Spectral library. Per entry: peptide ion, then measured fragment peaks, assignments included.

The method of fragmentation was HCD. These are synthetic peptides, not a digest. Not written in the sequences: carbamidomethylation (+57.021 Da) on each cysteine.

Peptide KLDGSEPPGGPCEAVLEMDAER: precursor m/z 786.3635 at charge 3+
(102.055 6) (E immonium)
(110.071 8)
(112.087 5) (R-NH3 immonium)
(115.087 15)
(120.080 10)
(127.086 8) (int PG-CO)
(129.102 29)
(136.075 9)
(141.102 6)
(147.112 9)
(155.082 8) (int PG)
(158.091 8) (y1-NH3)
(167.080 7)
(169.133 5)
(173.091 6) (int EA-CO)
(175.119 51) (y1)
(183.148 7)
(185.164 8) (int VL-CO)
(187.071 5) (int DA)
(195.112 6) (int PP)
(197.127 5)
(198.124 6)
(199.143 5)
(201.087 8) (int EA)
(201.124 7)
(211.143 5)
(212.102 6) (int PGG)
(213.158 5) (int VL)
(215.138 8) (int LE-CO)
(224.101 5)
(226.118 16)
(230.096 10)
(240.133 7)
(243.133 10) (int LE)
(252.134 5) (int PPG)
(258.086 15)
(269.125 5)
(269.160 5)
(274.187 7)
(296.124 6)
(304.161 5) (y2)
(309.154 10) (int PPGG)
(315.112 5) (int GPC)
(326.178 5)
(340.160 7)
(355.163 8)
(357.210 5) (b3)
(358.106 7)
(361.118 7) (int CEA)
(375.198 62) (y3)
(387.133 17) (int PCE)
(423.233 9)
(458.168 12) (int PCEA)
(469.729 7) (b10++)
(473.197 8) (y4-NH3)
(475.228 12)
(490.228 19) (y4)
(501.269 5) (b5)
(518.257 5) (b11++)
(538.244 9)
(566.236 7) (int PPGGPC)
(582.273 5)
(594.288 5)
(598.239 6)
(602.312 8) (a6)
(604.266 8)
(612.299 12) (b6-H2O)
(621.266 48) (y5)
(625.826 7)
(630.310 33) (b6)
(665.349 5)
(667.287 9)
(669.280 5)
(695.278 22)
(727.359 13) (b7)
(732.294 9) (y6-H2O)
(739.910 8)
(750.308 68) (y6)
(766.321 15)
(790.426 5)
(824.401 5) (b8)
(837.387 8)
(846.380 8)
(853.452 5)
(863.393 100) (y7)
(881.432 11) (b9)
(892.411 5)
(904.483 5)
(910.456 9) (a10)
(920.447 9) (b10-H2O)
(938.457 43) (b10)
(953.013 11)
(962.460 43) (y8)
(993.500 5)
(1001.545 7)
(1033.498 26) (y9)
(1162.533 17) (y10)
(1163.553 7)
(1322.583 7) (y11)
(1395.626 6) (b14)
Reliability: high, 99%

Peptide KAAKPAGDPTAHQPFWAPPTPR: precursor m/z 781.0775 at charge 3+
(110.071 5) (H immonium)
(129.102 13)
(147.113 5)
(155.082 4)
(175.119 8) (y1)
(200.139 4) (b2)
(242.114 7)
(295.140 6)
(313.152 12)
(341.150 4)
(373.211 4)
(394.419 3)
(399.270 16) (b4)
(534.791 4) (y9++)
(553.052 4)
(559.307 4)
(563.299 4)
(567.324 21) (y5)
(573.307 15) (b12++)
(581.824 11)
(590.314 5)
(606.769 4)
(620.809 6)
(628.335 5) (b13-H2O++)
(636.330 9)
(636.822 5)
(637.335 50) (b13++)
(638.361 7) (y6)
(650.771 4)
(675.363 5)
(695.350 4)
(700.780 4)
(701.025 5)
(724.854 5)
(727.364 5)
(729.880 4)
(737.343 4)
(738.392 5)
(739.410 21) (b8)
(743.029 4)
(749.395 5)
(759.397 9) (b15++)
(759.859 7)
(762.820 4)
(763.350 5)
(764.708 3)
(766.378 4)
(769.381 5)
(771.373 4)
(771.883 17)
(772.382 18)
(774.372 4)
(774.705 8)
(775.061 10)
(775.387 23)
(775.735 10)
(776.808 4)
(793.410 4) (y14-NH3++)
(801.911 28) (y14++)
(816.392 16)
(824.440 10) (y7)
(838.438 4)
(865.930 7)
(875.403 7)
(882.377 4)
(887.960 16) (b17++)
(905.432 4)
(916.457 11)
(946.781 4)
(960.505 6)
(963.456 5) (y18-NH3++)
(966.979 13)
(970.486 4)
(971.982 39) (y18++)
(990.511 4)
(995.073 4)
(998.546 4)
(1007.012 4)
(1008.550 12) (b11)
(1015.500 100)
(1036.033 6) (y19++)
(1050.471 5)
(1051.020 6)
(1057.535 5)
(1060.497 4)
(1065.481 4)
(1068.566 62) (y9)
(1071.559 4) (y20++)
(1088.550 5)
(1094.553 10)
(1114.510 5)
(1123.049 11)
(1145.597 7) (b12)
(1191.581 5)
(1196.645 8)
(1273.671 7) (b13)
(1334.645 4)
(1591.165 4)
(1709.725 4)
(1759.010 5)
Reliability: high, 99%

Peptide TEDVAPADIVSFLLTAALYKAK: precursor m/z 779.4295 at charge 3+
(120.081 15) (F immonium)
(129.102 23) (y1-H2O)
(130.086 5) (y1-NH3)
(136.075 6) (Y immonium)
(140.071 13)
(141.102 9) (int AP-CO)
(147.112 8) (y1)
(159.092 5)
(168.065 7)
(169.097 14) (int AP)
(173.092 4) (int TA)
(175.118 5)
(183.149 5)
(185.092 13)
(187.108 18) (int VS)
(199.107 4)
(203.102 63) (a2)
(211.143 5)
(213.087 6) (b2-H2O)
(215.103 12) (int DV)
(217.134 6)
(218.150 6) (y2)
(227.067 5) (int ED-H2O)
(227.174 5) (int LL)
(228.134 5)
(229.116 5) (int DI)
(231.097 50) (b2)
(243.115 23)
(244.122 5)
(245.077 10) (int ED)
(282.182 8)
(284.124 55) (int PAD)
(292.165 7) (int YK)
(298.139 5)
(310.175 10)
(326.132 5)
(328.114 7) (b3-H2O)
(346.124 100) (b3)
(346.244 12) (y3)
(355.162 12) (int APAD)
(369.213 27)
(397.208 43) (int PADI)
(417.198 15) (a4)
(440.248 10)
(445.192 11) (b4)
(468.247 8)
(470.227 8)
(470.327 5)
(471.210 6)
(496.278 26) (int PADIV)
(498.221 9) (b5-H2O)
(509.309 15) (y4)
(516.230 9) (b5)
(565.291 5)
(567.319 6)
(583.300 5)
(600.344 5)
(615.359 5)
(622.397 8) (y5)
(682.339 6)
(687.378 5)
(693.435 18) (y6)
(693.887 9)
(704.397 5)
(712.367 9)
(715.309 5)
(729.398 8)
(730.382 5)
(736.351 6)
(744.383 5)
(761.445 4)
(762.416 6)
(764.465 17) (y7)
(770.453 5)
(817.475 5)
(827.487 6)
(832.484 6)
(843.454 5)
(865.513 34) (y8)
(901.024 17)
(911.028 51) (y17++)
(946.554 20) (y18++)
(947.043 15)
(959.506 4)
(971.556 4)
(978.598 40) (y9)
(1022.579 7)
(1029.588 4)
(1054.084 4)
(1091.685 30) (y10)
(1092.670 8)
(1135.652 6)
(1179.671 6)
(1238.750 22) (y11)
(1325.781 62) (y12)
(1400.752 4)
(1424.853 34) (y13)
(1537.953 6)
(1566.829 4)
(1723.961 6)
Reliability: high, 99%